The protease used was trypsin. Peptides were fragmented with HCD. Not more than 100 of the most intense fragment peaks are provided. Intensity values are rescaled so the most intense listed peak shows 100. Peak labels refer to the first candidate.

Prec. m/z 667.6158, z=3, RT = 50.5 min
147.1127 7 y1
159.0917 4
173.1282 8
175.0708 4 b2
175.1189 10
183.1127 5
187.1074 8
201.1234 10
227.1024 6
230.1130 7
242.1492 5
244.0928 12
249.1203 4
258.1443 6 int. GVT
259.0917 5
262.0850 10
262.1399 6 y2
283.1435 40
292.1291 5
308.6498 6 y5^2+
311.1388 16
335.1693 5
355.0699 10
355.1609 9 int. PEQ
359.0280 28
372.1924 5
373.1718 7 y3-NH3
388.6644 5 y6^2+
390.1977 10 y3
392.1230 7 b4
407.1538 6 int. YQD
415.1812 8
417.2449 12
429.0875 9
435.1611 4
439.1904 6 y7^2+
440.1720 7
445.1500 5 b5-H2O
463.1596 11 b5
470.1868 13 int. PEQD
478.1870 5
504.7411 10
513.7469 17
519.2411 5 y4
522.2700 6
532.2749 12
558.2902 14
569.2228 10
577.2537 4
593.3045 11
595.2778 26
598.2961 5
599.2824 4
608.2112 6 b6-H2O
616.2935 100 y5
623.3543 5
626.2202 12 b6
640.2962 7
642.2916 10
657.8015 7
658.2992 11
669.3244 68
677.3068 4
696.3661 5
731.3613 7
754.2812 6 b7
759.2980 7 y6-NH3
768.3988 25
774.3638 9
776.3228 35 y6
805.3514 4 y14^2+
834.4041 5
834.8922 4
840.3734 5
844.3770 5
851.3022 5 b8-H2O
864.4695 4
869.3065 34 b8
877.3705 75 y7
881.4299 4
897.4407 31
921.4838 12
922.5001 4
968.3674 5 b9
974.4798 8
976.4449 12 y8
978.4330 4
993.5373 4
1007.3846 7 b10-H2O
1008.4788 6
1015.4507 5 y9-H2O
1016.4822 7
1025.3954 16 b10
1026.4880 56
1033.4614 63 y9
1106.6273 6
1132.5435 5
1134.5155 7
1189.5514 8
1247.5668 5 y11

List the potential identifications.
SSGC(+57.02)AYQDVGVTC(+57.02)PEQDK
How sure: 0.99